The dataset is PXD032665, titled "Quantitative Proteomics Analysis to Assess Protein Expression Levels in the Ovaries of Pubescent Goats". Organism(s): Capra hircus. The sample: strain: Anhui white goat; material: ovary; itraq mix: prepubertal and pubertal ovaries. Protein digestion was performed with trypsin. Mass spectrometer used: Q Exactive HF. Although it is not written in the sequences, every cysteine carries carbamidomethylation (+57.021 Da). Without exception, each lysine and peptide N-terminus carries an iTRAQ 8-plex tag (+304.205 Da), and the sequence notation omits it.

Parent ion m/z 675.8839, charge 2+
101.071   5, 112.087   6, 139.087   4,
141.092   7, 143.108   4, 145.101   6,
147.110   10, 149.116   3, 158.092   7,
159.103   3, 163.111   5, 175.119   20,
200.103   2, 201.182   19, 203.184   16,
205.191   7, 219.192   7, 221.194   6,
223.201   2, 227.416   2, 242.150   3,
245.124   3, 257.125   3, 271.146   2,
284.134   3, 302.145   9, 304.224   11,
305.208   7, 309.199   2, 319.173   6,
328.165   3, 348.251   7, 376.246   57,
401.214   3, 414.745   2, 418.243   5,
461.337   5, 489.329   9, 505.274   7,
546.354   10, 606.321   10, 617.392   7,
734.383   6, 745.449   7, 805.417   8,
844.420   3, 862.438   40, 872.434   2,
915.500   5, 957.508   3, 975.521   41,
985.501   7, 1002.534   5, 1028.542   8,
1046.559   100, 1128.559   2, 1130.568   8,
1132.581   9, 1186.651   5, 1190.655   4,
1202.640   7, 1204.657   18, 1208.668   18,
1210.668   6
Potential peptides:
  ALGAQTSVGSR	99%
Modified residues: only the fixed ones; Chemical formula: C49[13C]7H99N18[15N]O19; Calculated monoisotopic mass: 1349.7570 Da; Mass error: -2.8 ppm; Backbone bonds with an ion: 9 of 10; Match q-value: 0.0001; Measured neutral mass: 1349.753 Da
What each peak is: 101.071 -> Imm-Q, 112.087 -> Imm-R-NH3, 158.092 -> y1-NH3, 175.119 -> y1, 200.103 -> AQ internal, 242.150 -> LGA internal, 245.124 -> y2-NH3, 257.125 -> GAQ internal, 302.145 -> y3-NH3, 319.173 -> y3, 348.251 -> a1, 376.246 -> b1, 401.214 -> y4-NH3, 418.243 -> y4, 461.337 -> a2, 489.329 -> b2, 505.274 -> y5, 546.354 -> b3, 606.321 -> y6, 617.392 -> b4, 734.383 -> y7, 745.449 -> b5, 805.417 -> y8, 844.420 -> y9-H2O, 862.438 -> y9, 957.508 -> y10-H2O, 975.521 -> y10